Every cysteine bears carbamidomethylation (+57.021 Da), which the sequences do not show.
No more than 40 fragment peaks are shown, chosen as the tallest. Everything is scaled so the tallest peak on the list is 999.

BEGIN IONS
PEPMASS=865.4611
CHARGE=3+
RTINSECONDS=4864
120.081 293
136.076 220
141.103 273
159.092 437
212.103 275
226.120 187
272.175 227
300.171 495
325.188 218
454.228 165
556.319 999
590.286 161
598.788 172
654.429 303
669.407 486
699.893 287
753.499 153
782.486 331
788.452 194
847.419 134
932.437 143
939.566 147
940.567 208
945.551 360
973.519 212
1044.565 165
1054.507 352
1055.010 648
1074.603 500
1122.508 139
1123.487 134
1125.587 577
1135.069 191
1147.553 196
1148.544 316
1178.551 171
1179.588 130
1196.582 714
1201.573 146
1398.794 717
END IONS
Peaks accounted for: 556.319 y5, 669.407 y6, 782.486 y7, 945.551 y8, 1074.603 y9, 1398.794 y12, 699.893 y12^2, 1196.582 b11, 598.788 b11^2, 1125.587 b20^2, 1178.551 b11-18, 590.286 b11-17^2, 212.103 internal PN, 226.120 internal PQ, 325.188 internal PNI, 454.228 internal PNIE, 136.076 immonium Y
Candidates:
1. TPVDDKEPQSVPNIEYLLPNIGR (90%)
PTMs: none
Monoisotopic mass: 2593.3388 Da
Error: +8.7 ppm
Matched intensity: 54%
Bond coverage: 7 of 22
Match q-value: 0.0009
Precursor neutral mass: 2593.361 Da

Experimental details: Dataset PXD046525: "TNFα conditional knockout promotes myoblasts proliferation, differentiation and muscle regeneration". The sample was taken from Mus musculus. The sample: material: primary myoblasts; genotype: floxed control (Tnf flox); time: 2 days differentiation; extract: cytoplasmic protein fraction. enzyme=trypsin. How were the spectra acquired? On Orbitrap Exploris 480, using HCD.